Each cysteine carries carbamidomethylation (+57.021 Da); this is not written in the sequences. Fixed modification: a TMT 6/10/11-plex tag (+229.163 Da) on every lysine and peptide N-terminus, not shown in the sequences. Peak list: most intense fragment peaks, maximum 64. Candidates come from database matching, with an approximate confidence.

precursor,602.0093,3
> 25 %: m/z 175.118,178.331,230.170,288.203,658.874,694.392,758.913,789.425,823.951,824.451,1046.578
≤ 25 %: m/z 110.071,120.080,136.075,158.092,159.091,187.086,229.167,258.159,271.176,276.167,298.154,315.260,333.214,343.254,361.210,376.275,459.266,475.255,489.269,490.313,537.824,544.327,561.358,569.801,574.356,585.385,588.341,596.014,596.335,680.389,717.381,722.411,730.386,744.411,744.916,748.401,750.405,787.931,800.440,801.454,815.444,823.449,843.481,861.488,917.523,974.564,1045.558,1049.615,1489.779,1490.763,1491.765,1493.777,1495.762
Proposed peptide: MNLEKQNAELR (0.99)
Mods: only the fixed ones
Molecular formula: C71[13C]8H136N20[15N]2O23S
Error: -1.0 ppm
Bond coverage: 9 of 10
Protein's organism: Homo sapiens
Observed mass: 1803.006 Da
Explained peaks: 175.118 = y1; 288.203 = y2; 730.386 = y6; 544.327 = y7^2+; 722.411 = y10^2+; 361.210 = b1; 475.255 = b2; 588.341 = b3; 717.381 = b4; 537.824 = b5^2+; 658.874 = b7^2+; 694.392 = b8^2+; 758.913 = b9^2+; 158.092 = y1-NH3; 271.176 = y2-NH3; 750.405 = b9-NH3^2+; 333.214 = a1; 596.014 = parent-H2O^3+; 596.335 = parent-NH3^3+; 230.170 = tag ion

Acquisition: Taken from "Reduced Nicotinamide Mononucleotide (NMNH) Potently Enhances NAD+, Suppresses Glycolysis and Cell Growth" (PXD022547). The biological material was derived from Homo sapiens. Experimental condition: material: cultured cells. Peptides were produced with trypsin as the protease. The fragmentation method was HCD, and the measurements were made on Orbitrap Fusion Lumos.